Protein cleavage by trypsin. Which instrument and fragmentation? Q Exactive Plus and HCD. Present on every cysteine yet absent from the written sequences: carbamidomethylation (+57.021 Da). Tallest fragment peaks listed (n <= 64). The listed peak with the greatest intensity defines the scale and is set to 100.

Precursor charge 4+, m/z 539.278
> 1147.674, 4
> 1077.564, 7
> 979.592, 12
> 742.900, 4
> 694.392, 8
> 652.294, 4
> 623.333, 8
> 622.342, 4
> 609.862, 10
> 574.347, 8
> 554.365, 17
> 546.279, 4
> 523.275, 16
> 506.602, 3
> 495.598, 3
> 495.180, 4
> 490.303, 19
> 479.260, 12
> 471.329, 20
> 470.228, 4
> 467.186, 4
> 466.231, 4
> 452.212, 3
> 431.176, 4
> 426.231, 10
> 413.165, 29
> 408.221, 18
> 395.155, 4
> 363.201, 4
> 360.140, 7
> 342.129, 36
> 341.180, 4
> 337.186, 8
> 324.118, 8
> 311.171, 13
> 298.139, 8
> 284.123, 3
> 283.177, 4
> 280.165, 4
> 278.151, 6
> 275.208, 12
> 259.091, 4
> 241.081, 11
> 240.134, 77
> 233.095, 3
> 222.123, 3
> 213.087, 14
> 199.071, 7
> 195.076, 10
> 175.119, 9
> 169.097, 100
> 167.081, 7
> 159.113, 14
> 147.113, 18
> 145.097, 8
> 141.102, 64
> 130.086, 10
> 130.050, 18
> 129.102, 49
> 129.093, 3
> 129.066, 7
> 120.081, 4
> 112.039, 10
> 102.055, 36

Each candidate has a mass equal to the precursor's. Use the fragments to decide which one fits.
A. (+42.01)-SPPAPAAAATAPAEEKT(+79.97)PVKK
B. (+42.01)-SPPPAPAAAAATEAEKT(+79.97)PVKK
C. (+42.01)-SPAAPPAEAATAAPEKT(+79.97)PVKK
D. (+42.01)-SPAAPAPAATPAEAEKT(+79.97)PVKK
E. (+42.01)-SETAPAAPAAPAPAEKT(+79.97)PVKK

(E)
Matched b and y ions stand at 4 for A, 4 for B, 7 for C, 6 for D and 11 for E.

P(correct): 0.99
Fragment assignments: a1+ 102.055; y1-H2O+ 129.102; b1+ 130.050; y1-NH3+ 130.086; y1+ 147.113; internal APA 240.134; b2-H2O+ 241.081; b2+ 259.091; y2+ 275.208; internal PAE 298.139; internal APAA 311.171; internal PAAP 337.186; internal TAPA 341.180; b3-H2O+ 342.129; b3+ 360.140; internal PAAPA 408.221; b4-H2O+ 413.165; internal PAEK 426.231; b4+ 431.176; internal PAPAE 466.231; y4+ 471.329; internal PAAPAA 479.260; y9-H3PO4++ 490.303; y14+++ 495.598; y5-H3PO4+ 554.365; y11-H3PO4++ 574.347; y12-H3PO4++ 609.862; y11++ 623.333; b7-H2O+ 652.294; y14++ 742.900; y9-H3PO4+ 979.592; y9+ 1077.564; y11-H3PO4+ 1147.674